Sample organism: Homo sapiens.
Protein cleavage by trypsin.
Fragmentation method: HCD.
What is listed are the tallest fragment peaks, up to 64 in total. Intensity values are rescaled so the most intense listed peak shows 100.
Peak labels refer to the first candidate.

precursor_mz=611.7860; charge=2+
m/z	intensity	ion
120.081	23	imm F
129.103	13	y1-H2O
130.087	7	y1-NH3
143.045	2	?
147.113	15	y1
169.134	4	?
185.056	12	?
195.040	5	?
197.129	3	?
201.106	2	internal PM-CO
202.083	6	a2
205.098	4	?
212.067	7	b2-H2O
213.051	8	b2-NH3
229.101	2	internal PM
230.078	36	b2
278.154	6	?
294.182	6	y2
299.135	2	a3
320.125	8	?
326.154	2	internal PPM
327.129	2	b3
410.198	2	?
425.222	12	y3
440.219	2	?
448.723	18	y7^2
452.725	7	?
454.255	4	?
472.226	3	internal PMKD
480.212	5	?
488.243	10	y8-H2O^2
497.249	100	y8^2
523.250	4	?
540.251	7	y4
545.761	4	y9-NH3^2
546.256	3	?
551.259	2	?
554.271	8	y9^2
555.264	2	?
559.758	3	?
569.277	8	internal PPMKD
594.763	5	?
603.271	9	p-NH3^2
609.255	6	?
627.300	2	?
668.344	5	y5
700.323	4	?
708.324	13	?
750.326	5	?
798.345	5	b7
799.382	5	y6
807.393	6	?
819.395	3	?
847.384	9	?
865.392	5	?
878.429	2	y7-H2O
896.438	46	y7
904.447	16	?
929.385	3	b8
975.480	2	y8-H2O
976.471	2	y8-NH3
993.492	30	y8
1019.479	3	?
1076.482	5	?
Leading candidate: DNPPMKDMFK
Assignment confidence: 0.99
Not ruled out: none
PTMs: none
Intensity explained: 72%
Backbone bonds with an ion: 9 of 9
Organism: Homo sapiens
Order not shown by the fragments: none